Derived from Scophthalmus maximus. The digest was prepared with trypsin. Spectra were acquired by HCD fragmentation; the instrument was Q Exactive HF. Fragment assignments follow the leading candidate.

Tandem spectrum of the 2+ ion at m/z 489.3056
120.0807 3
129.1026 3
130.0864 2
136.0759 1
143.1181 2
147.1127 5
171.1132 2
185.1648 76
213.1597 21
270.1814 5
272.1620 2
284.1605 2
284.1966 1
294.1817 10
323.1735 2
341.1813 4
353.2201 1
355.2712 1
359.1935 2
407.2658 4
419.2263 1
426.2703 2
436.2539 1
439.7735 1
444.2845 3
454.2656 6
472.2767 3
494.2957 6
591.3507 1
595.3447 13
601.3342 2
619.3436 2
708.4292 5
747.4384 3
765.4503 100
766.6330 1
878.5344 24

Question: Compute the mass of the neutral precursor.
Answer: 976.597 Da, from (m/z − 1.00728) × 2.

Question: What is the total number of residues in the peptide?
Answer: Peptide length = 9 residues.

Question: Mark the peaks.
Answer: y1 +K (147.1127), y2 +F (294.1817), y3 +L (407.2658), y4 +S (494.2957), y5 +T (595.3447), y6 +L (708.4292), y7 +G (765.4503), y8 +L (878.5344), y8^2 (439.7735), b2 +VL (213.1597), b3 +G (270.1814), y1-H2O (129.1026), y1-NH3 (130.0864), y7-H2O (747.4384), a2 (185.1648), internal LG-CO (143.1181), internal LG (171.1132), internal GLT (272.1620), internal LGL (284.1966), internal GLTS (359.1935), F immonium (120.0807)

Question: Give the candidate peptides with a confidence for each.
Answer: VLGLTSLFK
Estimated probability: 0.99

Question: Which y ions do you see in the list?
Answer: y1, y2, y3, y4, y5, y6, y7 and y8.

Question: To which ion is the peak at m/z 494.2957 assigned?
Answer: Identity of m/z 494.2957: y4 - the last 4 residues (SLFK), charge 1+.